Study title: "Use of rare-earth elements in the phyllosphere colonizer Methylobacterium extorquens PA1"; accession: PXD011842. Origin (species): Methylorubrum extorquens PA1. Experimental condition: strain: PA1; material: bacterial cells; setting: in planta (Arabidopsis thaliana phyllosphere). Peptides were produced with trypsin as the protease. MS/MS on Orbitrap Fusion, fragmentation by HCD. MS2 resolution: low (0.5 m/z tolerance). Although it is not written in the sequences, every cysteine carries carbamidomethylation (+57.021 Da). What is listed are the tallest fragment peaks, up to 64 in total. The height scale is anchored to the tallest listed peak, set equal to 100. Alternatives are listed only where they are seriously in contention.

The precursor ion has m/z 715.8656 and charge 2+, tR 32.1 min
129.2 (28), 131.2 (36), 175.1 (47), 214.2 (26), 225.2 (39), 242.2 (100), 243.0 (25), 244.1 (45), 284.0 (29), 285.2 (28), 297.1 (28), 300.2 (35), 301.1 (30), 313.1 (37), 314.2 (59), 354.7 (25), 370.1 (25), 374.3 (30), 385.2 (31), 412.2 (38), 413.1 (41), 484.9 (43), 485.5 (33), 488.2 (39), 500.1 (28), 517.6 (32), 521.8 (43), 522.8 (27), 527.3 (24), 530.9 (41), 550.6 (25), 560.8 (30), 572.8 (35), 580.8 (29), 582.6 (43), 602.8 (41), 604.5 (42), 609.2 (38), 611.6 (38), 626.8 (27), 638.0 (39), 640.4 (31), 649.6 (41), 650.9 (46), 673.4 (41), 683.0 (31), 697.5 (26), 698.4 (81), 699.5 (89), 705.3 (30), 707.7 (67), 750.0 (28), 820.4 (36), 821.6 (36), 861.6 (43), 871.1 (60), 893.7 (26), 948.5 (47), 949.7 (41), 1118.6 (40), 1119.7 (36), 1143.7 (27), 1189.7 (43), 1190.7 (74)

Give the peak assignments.
175.1 -> y1 | 374.3 -> y3 | 604.5 -> y5 | 705.3 -> y6 | 820.4 -> y7 | 948.5 -> y8 | 1118.6 -> y10 | 1189.7 -> y11 | 242.2 -> b2 | 313.1 -> b3 | 370.1 -> b4 | 225.2 -> b2-NH3 | 214.2 -> a2

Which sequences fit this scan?
LQAGLQDTTEQAR [99%]

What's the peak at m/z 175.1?
m/z 175.1 is assigned as y1, that is, the last residue (R), charge 1+.

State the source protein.
DUF883 family protein (KEC54_08950, A0AAX3WJ93), residues 61 to 73 (shared; other genes: 2).

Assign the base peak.
m/z 242.2, ion b2, the first 2 residues (LQ), charge 1+.

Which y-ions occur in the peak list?
y1, y3, y5, y6, y7, y8, y10 and y11.